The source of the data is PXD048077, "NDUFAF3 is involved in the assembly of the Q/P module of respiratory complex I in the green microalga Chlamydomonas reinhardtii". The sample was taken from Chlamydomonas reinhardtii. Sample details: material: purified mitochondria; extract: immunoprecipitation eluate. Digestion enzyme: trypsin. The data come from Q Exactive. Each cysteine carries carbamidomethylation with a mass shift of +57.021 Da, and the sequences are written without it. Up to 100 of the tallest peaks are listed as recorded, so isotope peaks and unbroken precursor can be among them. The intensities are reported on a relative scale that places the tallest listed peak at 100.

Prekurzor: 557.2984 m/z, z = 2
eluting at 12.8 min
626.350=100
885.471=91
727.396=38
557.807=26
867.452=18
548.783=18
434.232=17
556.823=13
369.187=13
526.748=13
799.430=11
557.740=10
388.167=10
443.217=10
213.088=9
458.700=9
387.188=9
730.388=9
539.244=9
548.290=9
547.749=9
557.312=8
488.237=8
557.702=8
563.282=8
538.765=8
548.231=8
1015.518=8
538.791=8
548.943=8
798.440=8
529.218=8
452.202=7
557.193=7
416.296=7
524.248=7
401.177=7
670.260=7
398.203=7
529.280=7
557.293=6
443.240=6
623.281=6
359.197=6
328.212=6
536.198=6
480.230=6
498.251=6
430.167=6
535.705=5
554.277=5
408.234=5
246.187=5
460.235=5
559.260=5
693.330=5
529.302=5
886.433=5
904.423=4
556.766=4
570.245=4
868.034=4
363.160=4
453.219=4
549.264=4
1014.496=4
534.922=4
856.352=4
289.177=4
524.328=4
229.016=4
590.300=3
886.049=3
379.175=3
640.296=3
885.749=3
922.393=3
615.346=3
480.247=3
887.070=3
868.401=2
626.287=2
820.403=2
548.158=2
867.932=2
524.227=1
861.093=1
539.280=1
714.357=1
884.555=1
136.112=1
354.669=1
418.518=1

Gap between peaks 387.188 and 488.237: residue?
Measured gap 101.049 versus residue mass 101.048: a match to threonine (T).

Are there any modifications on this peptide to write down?
No modification to report.

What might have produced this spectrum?
VESATPPDAVK
Reliability: secure, 99%
Alternative assignments: none close

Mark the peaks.
PD internal = 213.09; b4 = 387.19; y9-H2O^2+ = 434.23; y9^2+ = 443.24; PPDAV internal = 480.25; b5 = 488.24; y5 = 529.30; precursor-H2O^2+ = 548.29; precursor-NH3^2+ = 548.78; precursor^2+ = 557.29; y6 = 626.35; y7 = 727.40; y8 = 798.44; y9-H2O = 867.45; b9 = 868.40; y9 = 885.47; y10 = 1014.50